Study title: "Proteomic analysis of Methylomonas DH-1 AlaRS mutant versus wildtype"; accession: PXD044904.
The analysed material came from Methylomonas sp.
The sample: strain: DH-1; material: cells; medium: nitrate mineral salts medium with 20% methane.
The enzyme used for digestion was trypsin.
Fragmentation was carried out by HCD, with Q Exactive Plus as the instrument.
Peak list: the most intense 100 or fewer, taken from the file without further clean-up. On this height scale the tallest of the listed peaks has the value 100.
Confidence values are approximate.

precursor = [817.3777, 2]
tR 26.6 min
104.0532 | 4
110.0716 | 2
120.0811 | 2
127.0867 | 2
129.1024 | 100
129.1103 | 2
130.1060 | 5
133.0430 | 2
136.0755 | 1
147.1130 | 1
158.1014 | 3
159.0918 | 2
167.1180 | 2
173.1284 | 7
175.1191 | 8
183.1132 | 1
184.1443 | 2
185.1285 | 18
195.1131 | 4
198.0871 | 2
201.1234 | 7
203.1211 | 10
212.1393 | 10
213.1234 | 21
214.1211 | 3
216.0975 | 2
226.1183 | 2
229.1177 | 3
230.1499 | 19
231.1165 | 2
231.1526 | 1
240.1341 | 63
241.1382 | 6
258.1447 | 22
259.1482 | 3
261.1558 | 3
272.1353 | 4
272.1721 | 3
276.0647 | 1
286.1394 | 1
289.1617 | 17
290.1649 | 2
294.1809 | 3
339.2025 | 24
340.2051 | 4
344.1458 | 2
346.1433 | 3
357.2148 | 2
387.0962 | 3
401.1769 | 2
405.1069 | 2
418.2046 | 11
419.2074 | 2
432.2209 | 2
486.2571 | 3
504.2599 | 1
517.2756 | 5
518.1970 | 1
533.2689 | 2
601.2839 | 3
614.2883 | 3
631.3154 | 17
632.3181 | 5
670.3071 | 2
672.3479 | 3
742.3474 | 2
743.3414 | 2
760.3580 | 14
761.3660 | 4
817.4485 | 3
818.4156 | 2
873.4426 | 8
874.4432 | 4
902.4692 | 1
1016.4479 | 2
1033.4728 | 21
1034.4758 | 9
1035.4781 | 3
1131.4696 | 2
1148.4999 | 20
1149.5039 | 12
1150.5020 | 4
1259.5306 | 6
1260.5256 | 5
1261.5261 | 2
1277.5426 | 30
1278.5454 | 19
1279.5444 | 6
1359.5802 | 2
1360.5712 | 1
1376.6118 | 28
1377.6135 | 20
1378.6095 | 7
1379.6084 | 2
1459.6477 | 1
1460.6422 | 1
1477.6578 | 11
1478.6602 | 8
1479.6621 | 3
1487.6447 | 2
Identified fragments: 129.1024 [a1] | 240.1341 [b2-H2O] | 1277.5426 [y10] | 1376.6118 [y11] | 339.2025 [b3-H2O] | 258.1447 [b2] | 1033.4728 [y8] | 1148.4999 [y9] | 1377.6135 [y11 isotope] | 230.1499 [a2] | 1278.5454 [y10 isotope] | 631.3154 [y5] | 289.1617 [y2] | 760.3580 [y6] | 1149.5039 [y9 isotope] | 418.2046 [y3] | 1477.6578 [y12] | 1034.4758 [y8 isotope] | 175.1191 [y1] | 873.4426 [y7] | 1478.6602 [y12 isotope] | 173.1284 [internal-TV-CO] | 1378.6095 [y11 2nd isotope] | 201.1234 [internal-TV] | 241.1382 [b2-H2O isotope] | 1259.5306 [y10-H2O] | 1279.5444 [y10 2nd isotope] | 517.2756 [y4] | 1260.5256 [y10-H2O isotope] | 130.1060 [a1 isotope] | 632.3181 [y5 isotope] | 761.3660 [y6 isotope] | 340.2051 [b3-H2O isotope] | 272.1353 [y2-NH3] | 874.4432 [y7 isotope] | 1150.5020 [y9 2nd isotope] | 1035.4781 [y8 2nd isotope] | 614.2883 [y5-NH3] | 601.2839 [b5] | 229.1177 [internal-VE] | 1479.6621 [y12 2nd isotope] | 259.1482 [b2 isotope] | 387.0962 [internal-EDC[Carbamidomethyl]-H2O] | 486.2571 [b4] | 1359.5802 [y11-NH3] | 1131.4696 [y9-NH3] | 344.1458 [internal-VED] | 1016.4479 [y8-NH3] | 357.2148 [b3] | 1261.5261 [y10-H2O 2nd isotope] | 405.1069 [internal-EDC[Carbamidomethyl]] | 419.2074 [y3 isotope] | 290.1649 [y2 isotope] | 742.3474 [y6-H2O] | 401.1769 [y3-NH3] | 133.0430 [imm. C(cam)] | 1379.6084 [y11 3rd isotope] | 1460.6422 [y12-NH3] | 276.0647 [internal-DC[Carbamidomethyl]] | 231.1526 [a2 isotope] | 183.1132 [internal-TV-H2O] | 1459.6477 [b12]
ID: [Carbamidomethyl]-VTVEDC[Carbamidomethyl]LENVENR [85%]; or something unlisted [15%]
Modifications: carbamidomethylation on the N-terminus and carbamidomethylation on C6
Molecular formula: C65H108N20O27S
Theoretical neutral mass: 1632.7413 Da
Precursor mass error: -0.3 ppm
Bond coverage: 12 of 12
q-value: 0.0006
Observed mass: 1632.741 Da
Residues the ladder does not order: none